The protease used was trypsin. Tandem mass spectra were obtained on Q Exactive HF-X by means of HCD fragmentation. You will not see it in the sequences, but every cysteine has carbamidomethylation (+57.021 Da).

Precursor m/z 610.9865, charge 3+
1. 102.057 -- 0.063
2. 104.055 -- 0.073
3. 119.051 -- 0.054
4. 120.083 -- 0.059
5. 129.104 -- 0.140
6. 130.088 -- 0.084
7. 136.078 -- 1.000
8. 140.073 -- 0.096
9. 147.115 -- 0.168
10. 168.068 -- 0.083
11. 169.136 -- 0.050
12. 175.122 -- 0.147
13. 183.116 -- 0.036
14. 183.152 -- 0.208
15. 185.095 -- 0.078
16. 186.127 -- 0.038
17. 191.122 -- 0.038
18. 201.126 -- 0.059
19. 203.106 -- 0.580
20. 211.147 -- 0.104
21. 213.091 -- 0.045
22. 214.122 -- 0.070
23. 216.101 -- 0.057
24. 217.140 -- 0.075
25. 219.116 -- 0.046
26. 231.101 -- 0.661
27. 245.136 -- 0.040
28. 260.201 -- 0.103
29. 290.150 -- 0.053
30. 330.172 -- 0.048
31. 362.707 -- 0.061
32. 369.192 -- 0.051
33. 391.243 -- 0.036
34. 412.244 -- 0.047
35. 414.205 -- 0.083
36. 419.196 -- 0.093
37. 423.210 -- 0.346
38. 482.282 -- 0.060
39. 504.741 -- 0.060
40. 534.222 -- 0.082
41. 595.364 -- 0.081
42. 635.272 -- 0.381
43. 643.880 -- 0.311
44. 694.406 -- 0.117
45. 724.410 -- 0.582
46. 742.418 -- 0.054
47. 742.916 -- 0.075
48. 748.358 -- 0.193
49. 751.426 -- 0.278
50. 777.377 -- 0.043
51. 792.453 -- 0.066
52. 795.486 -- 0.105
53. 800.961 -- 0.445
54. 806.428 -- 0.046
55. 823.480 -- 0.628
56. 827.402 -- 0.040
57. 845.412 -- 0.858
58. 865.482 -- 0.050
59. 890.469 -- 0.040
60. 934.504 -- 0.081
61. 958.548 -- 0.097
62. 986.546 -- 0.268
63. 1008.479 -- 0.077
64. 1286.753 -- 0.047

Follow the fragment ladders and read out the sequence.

The precursor ion (m/z 610.9865, charge 3+) has a neutral mass of 1829.938 Da.

y series, read from the C-terminus, starting from water plus a proton (19.018):
y1 175.122: +156.104 = R
y2 290.150: +115.028 = D
y3 419.196: +129.046 = E
y4 534.222: +115.026 = D
y5 635.272: +101.050 = T
y6 748.358: +113.086 = L/I
y7 845.412: +97.054 = P
y8 1008.479: +163.067 = Y
From the final y ion to the whole peptide (MH+): 822.47 = a gap of unknown composition

b ladder, starting at 1.007 for a proton, read from the N-terminus:
b? 369.192: +368.185 = a gap of unknown composition
b? 482.282: +113.090 = L/I
b? 595.364: +113.082 = L/I
b? 724.410: +129.046 = E
b? 823.480: +99.070 = V
b? 986.546: +163.066 = Y

From these steps alone: [368.185]LLEVYPLTDEDR. Mass does not tell L from I, so L stands for either.

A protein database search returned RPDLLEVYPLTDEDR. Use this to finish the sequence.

The gap of 368.185 is RPD, calculated 368.181.
Calculated mass 1829.916 Da; observed 1829.938 Da.

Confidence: high
Fragment matches: 175.12 y1, 290.15 y2, 419.20 y3, 534.22 y4, 635.27 y5, 748.36 y6, 845.41 y7, 423.21 y7++, 1008.48 y8, 504.74 y8++, 369.19 b3, 482.28 b4, 595.36 b5, 724.41 b6, 362.71 b6++, 823.48 b7, 412.24 b7++, 986.55 b8, 827.40 y7-H2O, 414.21 y7-H2O++, 795.49 a7, 958.55 a8, 183.15 internal PL-CO, 185.10 internal PD-CO, 211.15 internal PL, 213.09 internal PD, 330.17 internal LTD, 102.06 imm E, 136.08 imm Y